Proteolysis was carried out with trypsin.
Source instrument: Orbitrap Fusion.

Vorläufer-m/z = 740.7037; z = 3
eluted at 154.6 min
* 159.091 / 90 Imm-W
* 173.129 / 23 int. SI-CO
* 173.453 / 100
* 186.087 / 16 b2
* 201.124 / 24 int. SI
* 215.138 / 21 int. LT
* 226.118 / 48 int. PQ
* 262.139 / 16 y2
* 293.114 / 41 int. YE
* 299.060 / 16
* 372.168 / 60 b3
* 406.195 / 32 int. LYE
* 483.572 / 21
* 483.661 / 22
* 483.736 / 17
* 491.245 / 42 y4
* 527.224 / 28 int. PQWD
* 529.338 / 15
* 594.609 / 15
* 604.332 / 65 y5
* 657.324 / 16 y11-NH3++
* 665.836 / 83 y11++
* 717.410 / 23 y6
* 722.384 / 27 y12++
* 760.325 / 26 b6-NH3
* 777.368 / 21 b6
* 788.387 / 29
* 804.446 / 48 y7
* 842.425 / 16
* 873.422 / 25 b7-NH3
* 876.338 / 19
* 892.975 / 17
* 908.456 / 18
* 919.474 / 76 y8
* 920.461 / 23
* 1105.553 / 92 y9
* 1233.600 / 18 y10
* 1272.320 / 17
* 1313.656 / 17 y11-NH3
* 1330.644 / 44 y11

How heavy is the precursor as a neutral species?
2219.089 Da, i.e. (m/z − 1.00728) × 3.

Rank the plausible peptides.
1. ANWLYELPQWDSILTQDK - confident, 99%

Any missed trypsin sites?
None.